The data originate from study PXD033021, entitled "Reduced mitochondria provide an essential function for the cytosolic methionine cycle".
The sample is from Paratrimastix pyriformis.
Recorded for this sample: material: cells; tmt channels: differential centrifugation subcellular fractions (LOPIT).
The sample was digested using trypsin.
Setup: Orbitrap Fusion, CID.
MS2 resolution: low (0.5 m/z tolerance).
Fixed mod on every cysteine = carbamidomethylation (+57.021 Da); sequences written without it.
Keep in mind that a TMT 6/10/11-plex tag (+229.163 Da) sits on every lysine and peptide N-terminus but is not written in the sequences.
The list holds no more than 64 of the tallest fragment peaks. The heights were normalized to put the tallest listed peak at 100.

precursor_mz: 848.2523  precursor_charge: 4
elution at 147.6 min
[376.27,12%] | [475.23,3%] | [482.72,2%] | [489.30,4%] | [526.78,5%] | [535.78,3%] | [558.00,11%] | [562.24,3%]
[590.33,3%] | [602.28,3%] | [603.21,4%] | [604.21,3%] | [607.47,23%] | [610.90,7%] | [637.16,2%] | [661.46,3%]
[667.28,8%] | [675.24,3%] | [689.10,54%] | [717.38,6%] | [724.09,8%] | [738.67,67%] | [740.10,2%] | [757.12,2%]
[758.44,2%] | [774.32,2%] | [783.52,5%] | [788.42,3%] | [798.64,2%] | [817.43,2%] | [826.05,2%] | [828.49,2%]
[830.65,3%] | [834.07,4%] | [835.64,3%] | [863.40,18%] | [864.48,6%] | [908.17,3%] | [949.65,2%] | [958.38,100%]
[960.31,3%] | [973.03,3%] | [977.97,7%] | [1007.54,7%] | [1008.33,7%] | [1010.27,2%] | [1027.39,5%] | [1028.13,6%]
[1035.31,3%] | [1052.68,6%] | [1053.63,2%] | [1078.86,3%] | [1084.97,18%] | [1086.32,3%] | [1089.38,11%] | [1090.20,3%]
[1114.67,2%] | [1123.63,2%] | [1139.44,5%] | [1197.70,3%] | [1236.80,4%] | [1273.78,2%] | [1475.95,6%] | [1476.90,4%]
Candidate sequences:
- RFGALAPTAVYVPLEEILKPENFK - 0.99
Error: +2.1 ppm | Share of listed intensity explained: 64% | Protein: Delta-1-pyrroline-5-carboxylate dehydrogenase 12A1 (PAPYR_7217, A0ABQ8UDH5) | Taxon: Paratrimastix pyriformis | Neutral mass: 3388.980 Da
Matched peaks: 958.38 = y12²⁺, 738.67 = b12²⁺, 689.10 = b11²⁺, 607.47 = b10²⁺, 863.40 = y5, 376.27 = y1, 558.00 = b9²⁺, 1089.38 = y14²⁺, 724.09 = y8²⁺, 864.48 = y5+i, 1475.95 = b12, 1476.90 = b12+i, 590.33 = b3, 908.17 = b15²⁺, 661.46 = b4, 828.49 = b6-NH3, 1114.67 = b9